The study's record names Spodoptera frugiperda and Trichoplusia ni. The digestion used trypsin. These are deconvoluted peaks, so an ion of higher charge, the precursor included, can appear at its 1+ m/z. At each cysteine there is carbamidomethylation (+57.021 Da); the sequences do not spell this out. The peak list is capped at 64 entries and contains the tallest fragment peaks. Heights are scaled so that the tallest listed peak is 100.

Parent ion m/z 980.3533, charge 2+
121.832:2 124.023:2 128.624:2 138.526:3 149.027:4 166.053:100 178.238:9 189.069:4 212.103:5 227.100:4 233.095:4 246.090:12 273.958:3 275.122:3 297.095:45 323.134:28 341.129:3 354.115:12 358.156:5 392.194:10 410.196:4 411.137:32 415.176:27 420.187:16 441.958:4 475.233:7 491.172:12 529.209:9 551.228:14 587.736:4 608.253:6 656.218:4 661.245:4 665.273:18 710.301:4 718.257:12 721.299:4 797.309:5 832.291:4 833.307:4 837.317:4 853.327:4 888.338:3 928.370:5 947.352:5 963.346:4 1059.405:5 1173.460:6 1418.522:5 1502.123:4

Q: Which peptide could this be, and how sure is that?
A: EPNPMGGMGGMGGMGGMGGMM[+15.9949]
Chance of being right: 95%

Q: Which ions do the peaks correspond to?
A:
| m/z | ion |
|---|---|
| 166.053 | y1 |
| 297.095 | y2 |
| 354.115 | y3 |
| 411.137 | y4 |
| 656.218 | y7 |
| 227.100 | b2 |
| 928.370 | b10 |
| 1059.405 | b11 |
| 1173.460 | b13 |
| 1418.522 | b16 |
| 233.095 | y2-CH4SO |
| 323.134 | b3-H2O |
| 420.187 | b4-H2O |
| 551.228 | b5-H2O |
| 608.253 | b6-H2O |
| 665.273 | b7-H2O |
| 797.309 | b8-NH3 |
| 853.327 | b9-H2O |
| 189.069 | internal MG |
| 212.103 | internal PN |
| 246.090 | internal MGG |

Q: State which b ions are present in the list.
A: b2, b10, b11, b13 and b16.

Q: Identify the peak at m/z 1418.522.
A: The peak at m/z 1418.522 is b16: the first 16 residues (EPNPMGGMGGMGGMGG), charge 1+.